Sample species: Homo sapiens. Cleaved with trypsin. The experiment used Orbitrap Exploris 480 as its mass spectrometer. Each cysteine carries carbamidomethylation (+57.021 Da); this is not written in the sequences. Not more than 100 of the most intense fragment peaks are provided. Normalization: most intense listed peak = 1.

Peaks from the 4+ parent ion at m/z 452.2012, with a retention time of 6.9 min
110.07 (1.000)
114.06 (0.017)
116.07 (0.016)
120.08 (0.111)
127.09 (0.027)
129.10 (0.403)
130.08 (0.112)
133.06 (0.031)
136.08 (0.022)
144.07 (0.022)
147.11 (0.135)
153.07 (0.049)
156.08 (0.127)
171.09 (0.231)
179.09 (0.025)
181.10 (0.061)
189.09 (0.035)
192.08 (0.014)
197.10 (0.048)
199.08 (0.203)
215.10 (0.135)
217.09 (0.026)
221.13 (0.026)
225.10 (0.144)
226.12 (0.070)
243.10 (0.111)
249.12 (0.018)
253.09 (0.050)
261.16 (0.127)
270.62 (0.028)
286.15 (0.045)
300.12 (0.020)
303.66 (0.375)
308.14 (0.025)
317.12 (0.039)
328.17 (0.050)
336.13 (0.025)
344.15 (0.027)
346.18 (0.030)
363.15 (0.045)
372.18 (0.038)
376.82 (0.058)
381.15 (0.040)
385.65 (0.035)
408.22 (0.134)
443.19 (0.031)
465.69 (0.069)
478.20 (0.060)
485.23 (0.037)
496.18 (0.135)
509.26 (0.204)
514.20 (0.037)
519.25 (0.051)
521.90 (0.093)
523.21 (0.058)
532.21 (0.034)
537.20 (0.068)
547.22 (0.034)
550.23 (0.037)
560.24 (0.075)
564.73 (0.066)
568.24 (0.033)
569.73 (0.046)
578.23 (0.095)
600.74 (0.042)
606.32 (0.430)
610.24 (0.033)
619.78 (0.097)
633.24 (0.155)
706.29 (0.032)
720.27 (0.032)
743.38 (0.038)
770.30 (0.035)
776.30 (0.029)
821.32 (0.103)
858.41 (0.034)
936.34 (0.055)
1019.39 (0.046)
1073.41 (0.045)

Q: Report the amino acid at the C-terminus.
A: Lysine (K).

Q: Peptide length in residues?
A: The peptide has 15 residues.

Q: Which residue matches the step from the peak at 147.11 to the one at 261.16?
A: Observed 114.05, residue mass 114.04, matched to asparagine (N).

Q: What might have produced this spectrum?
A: [+26.0157]-TDTSHHDQDHPTFNK
ID confidence: 85%
Could also be: none in contention

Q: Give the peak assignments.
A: y1 +K (147.11), y2 +N (261.16), y3 +F (408.22), y5 +PT (606.32), y5 2+ (303.66), y6 +H (743.38), y7 +D (858.41), y10 2+ +HDQ (619.78), y13 3+ +TSH (521.90), y14 3+ +D (560.24), b2 +[+26.0157]-TD (243.10), b3 +T (344.15), b5 +SH (568.24), b9 2+ (532.21), b10 2+ +H (600.74), y1-H2O (129.10), y1-NH3 (130.08), y8-NH3 2+ (485.23), b5-H2O (550.23), b8-H2O 2+ (465.69), b9-H2O 2+ (523.21), a2 (215.10), internal TS (189.09), internal TF-CO (221.13), internal SH (225.10), internal TF (249.12), internal HD (253.09), internal PTF-H2O (328.17), internal PTF (346.18), internal HDQ (381.15), internal QDHP (478.20), internal HDQD (496.18), H immonium (110.07), F immonium (120.08)

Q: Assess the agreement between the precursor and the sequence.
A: Computed m/z 452.2014, giving -0.4 ppm error.

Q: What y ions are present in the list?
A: y1, y2, y3, y5, y6, y7, y10, y13 and y14.

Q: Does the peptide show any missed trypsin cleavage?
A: The peptide contains none.